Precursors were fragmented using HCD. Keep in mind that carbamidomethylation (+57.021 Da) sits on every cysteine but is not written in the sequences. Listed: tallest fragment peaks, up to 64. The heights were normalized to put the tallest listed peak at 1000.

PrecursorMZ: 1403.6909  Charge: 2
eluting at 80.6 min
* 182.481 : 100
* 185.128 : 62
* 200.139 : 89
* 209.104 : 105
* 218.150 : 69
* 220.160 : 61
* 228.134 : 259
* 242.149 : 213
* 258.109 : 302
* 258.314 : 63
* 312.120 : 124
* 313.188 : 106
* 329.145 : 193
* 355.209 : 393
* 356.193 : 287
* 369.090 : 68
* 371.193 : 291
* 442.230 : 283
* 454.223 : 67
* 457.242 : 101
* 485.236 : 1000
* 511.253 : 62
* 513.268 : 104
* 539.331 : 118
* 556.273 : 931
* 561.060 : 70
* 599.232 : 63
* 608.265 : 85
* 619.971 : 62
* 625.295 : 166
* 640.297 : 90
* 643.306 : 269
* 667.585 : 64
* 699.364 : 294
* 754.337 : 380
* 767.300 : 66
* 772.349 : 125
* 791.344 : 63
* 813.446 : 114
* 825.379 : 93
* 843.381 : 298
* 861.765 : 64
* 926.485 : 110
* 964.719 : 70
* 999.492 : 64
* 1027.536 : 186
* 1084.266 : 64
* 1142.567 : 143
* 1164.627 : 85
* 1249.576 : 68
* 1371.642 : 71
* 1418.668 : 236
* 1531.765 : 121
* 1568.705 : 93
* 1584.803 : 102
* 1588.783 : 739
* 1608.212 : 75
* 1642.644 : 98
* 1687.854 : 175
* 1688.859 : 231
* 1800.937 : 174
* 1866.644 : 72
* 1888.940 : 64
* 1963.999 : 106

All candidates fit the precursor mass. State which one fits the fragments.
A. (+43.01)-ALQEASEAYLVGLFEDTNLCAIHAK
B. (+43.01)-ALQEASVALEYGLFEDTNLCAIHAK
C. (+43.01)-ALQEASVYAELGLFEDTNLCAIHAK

A; (+43.01)-ALQEASEAYLVGLFEDTNLCAIHAK. b and y ions with a match: 20 for A, 15 for B and 15 for C.

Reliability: 99%
Fragment ions: 218.150 -> y2; 355.209 -> y3; 539.331 -> y5; 699.364 -> y6; 926.485 -> y8; 1027.536 -> y9; 1142.567 -> y10; 1418.668 -> y12; 1531.765 -> y13; 1588.783 -> y14; 1687.854 -> y15; 1800.937 -> y16; 1963.999 -> y17; 228.134 -> b2; 356.193 -> b3; 485.236 -> b4; 556.273 -> b5; 643.306 -> b6; 772.349 -> b7; 843.381 -> b8; 625.295 -> b6-H2O; 754.337 -> b7-H2O; 825.379 -> b8-H2O; 200.139 -> a2; 457.242 -> a4; 185.128 -> internal AI; 209.104 -> internal HA; 242.149 -> internal LQ; 258.109 -> internal QE; 329.145 -> internal QEA; 371.193 -> internal LQE; 442.230 -> internal LQEA; 1688.859 -> y15 isotope